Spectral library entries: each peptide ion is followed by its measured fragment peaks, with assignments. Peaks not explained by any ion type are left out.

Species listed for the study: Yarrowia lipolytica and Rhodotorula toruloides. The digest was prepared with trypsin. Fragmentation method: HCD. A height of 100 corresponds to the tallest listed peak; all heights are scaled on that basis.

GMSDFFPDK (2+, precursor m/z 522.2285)
120.08 10 imm F
129.10 3 y1-H2O
130.09 3 y1-NH3
147.11 8 y1
161.07 51 a2
175.07 2 int. SD-CO
189.07 19 b2
201.07 2 int. MS-H2O
203.07 4 int. SD
213.09 3 int. PD
219.08 1 int. MS
262.14 7 y2
276.10 4 b3
332.12 2 int. SDF-H2O
341.18 4 y3-H2O
350.13 7 int. SDF
359.19 69 y3
373.12 3 b4-H2O
391.13 1 b4
419.19 4 y7-H2O++
484.71 3 y8-H2O++
488.25 2 y4-H2O
493.72 1 y8++
497.21 2 int. SDFF
506.26 21 y4
513.22 9 precursor-H2O++
520.19 2 b5-H2O
538.20 2 b5
653.33 23 y5
667.25 3 b6-H2O
768.36 17 y6
837.38 4 y7-H2O
855.39 100 y7
Estimated confidence: 99%

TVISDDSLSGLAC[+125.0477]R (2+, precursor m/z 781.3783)
171.11 4 int. GL
173.13 60 a2
175.12 7 y1
201.12 62 b2
314.21 9 b3
431.18 4 int. ISDD
474.22 9 y3
644.32 22 y5
681.32 11 y12++
731.35 35 y6
844.44 10 y7
931.47 22 y8
1046.50 19 y9
1161.53 34 y10
1230.55 7 y11-H2O
1248.56 100 y11
1361.64 71 y12
Estimated confidence: 99%

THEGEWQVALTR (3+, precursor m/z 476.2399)
110.07 2 imm H
143.12 2 int. VA-CO
159.09 31 imm W
171.11 2 int. VA
175.12 10 y1
239.11 13 b2
259.14 5 y2-NH3
276.17 13 y2
280.18 2 y5++
315.14 5 int. WQ
335.20 7 y6-H2O++
361.65 6 b6-H2O++
368.16 5 b3
370.65 26 b6++
372.22 2 y3-NH3
389.25 32 y3
425.18 4 b4
434.68 13 b7++
453.17 3 int. HEGE
460.29 100 y4
484.22 4 b8++
526.22 5 a5
536.21 4 b5-H2O
554.22 52 b5
559.35 86 y5
670.39 17 y6-NH3
687.41 10 y6
712.30 5 a6
722.29 6 b6-H2O
740.30 25 b6
840.36 2 a7
850.34 3 b7-H2O
868.36 45 b7
967.42 4 b8
1038.45 2 b9
Estimated confidence: 99%